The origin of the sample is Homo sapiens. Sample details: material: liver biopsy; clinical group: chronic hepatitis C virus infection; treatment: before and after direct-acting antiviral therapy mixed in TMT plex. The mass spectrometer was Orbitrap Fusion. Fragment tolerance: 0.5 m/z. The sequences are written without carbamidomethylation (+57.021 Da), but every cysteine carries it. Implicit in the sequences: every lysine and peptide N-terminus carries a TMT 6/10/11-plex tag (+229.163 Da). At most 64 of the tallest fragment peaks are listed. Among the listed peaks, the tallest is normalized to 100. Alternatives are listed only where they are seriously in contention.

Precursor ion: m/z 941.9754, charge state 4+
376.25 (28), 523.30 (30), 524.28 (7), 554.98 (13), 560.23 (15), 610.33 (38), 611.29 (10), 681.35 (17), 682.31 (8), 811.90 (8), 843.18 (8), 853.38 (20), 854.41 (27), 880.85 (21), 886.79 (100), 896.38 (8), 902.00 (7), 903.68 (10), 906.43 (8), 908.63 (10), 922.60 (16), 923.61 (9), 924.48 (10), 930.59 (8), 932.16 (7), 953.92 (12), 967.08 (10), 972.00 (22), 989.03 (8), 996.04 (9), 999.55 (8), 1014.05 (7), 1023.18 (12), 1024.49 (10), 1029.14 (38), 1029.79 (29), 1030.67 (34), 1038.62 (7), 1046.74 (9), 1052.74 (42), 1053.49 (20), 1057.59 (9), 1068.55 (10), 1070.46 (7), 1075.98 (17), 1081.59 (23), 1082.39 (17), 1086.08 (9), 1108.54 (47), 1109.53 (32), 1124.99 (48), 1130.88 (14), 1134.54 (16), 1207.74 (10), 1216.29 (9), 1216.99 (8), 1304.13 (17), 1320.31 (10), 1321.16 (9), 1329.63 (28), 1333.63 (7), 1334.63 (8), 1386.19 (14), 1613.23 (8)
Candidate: unassigned